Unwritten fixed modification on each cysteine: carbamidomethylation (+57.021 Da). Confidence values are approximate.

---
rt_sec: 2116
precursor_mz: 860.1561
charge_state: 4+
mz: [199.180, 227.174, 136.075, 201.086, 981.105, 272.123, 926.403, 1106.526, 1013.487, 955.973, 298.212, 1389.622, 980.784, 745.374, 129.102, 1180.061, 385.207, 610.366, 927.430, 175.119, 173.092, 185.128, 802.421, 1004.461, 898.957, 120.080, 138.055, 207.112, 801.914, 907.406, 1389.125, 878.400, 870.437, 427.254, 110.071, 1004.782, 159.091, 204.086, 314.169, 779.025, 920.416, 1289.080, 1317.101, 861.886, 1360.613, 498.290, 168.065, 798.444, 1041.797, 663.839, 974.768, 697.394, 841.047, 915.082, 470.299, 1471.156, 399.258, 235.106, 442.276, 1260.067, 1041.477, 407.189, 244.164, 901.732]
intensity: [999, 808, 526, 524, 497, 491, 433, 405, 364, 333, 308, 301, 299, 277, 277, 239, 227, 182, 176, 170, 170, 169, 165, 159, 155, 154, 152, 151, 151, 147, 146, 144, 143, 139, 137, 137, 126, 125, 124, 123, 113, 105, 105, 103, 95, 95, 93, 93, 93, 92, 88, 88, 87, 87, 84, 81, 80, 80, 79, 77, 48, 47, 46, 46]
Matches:
* LLAEAYGSGGCFWDNGHLYREDQTSPAPGLR (confidence 99%)
Modifications: only the fixed ones
Molecular formula: C151H221N43O48S
Precursor error: +1.7 ppm
Intensity explained: 74%
Protein: Phosphoinositide-3-kinase-interacting protein 1 (PIK3IP1, Q96FE7)
Peak labels: 110.071 [H immonium] | 120.080 [F immonium] | 136.075 [Y immonium] | 159.091 [W immonium] | 173.092 [AE-CO internal] | 175.119 [y1+] | 185.128 [LA internal] | 199.180 [a2+] | 201.086 [AE internal] | 207.112 [AY-CO internal] | 227.174 [b2+] | 235.106 [AY internal] | 272.123 [AEA internal] | 298.212 [b3+] | 314.169 [LAE internal] | 385.207 [LAEA internal] | 399.258 [a4+] | 427.254 [b4+] | 442.276 [y4+] | 470.299 [a5+] | 498.290 [b5+] | 610.366 [y6+] | 663.839 [y12++] | 697.394 [y7+] | 745.374 [y13++] | 798.444 [y8+] | 801.914 [y14++] | 802.421 [y14++ iso1] | 870.437 [y15++] | 878.400 [y23+++] | 898.957 [y16++] | 907.406 [y24+++] | 955.973 [y17++] | 1004.461 [y27+++] | 1013.487 [y18++] | 1106.526 [y19++] | 1180.061 [y20++] | 1260.067 [y21++] | 1317.101 [y23++] | 1360.613 [y24++] | 1389.125 [y25++] | 1389.622 [y25++ iso1]

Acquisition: The sample was taken from Homo sapiens. Experimental condition: material: urine; clinical group: healthy; extract: protein fraction (ultrafiltration retentate, digested); fraction: fraction 7-9; method: LC-MS/MS, Q Exactive. The method of fragmentation was HCD.